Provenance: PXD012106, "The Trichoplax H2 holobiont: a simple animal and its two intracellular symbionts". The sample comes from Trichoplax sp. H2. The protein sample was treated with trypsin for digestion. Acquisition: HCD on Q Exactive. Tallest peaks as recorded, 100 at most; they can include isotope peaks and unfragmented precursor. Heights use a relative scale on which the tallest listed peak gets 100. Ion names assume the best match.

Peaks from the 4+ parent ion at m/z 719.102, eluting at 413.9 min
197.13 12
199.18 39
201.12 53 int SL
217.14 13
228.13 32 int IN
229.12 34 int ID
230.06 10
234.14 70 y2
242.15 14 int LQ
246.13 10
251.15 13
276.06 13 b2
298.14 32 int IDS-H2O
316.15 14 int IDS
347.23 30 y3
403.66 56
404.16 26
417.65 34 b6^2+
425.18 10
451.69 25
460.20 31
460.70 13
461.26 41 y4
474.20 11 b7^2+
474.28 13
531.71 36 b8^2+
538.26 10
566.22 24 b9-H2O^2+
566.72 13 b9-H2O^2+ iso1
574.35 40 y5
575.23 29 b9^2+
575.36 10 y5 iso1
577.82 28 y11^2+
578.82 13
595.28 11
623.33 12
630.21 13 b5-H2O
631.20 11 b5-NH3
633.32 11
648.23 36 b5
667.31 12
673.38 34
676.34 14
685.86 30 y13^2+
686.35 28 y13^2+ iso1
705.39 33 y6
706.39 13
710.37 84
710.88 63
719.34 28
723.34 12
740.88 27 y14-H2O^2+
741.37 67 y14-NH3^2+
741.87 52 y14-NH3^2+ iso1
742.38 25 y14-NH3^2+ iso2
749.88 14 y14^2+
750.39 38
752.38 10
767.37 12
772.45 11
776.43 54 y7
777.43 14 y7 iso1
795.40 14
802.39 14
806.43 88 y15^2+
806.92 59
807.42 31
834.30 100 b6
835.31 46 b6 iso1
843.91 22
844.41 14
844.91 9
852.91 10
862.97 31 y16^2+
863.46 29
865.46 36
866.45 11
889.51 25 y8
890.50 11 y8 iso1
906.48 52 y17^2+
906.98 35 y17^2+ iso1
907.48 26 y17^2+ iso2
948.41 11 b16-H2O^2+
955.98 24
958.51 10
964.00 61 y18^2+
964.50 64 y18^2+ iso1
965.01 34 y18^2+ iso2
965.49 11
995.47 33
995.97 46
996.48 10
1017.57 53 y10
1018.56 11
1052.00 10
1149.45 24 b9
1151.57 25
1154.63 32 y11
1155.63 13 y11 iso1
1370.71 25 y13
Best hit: C[+57.0215]DDKEWIDSLLQSEHGAIAMINLSK - 99%
Mods: carbamidomethylation on C1; Calculated mass: 2872.3735 Da; Explained intensity: 61%; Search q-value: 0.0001; Source protein: Inosine/uridine-preferring nucleoside hydrolase domain-containing protein (TRIADDRAFT_53575, B3RPK7); Protein positions: 101-125; Order not fixed by the main ion series: C1-D2, D3-E5, S13-E14, G16-A17, S24-K25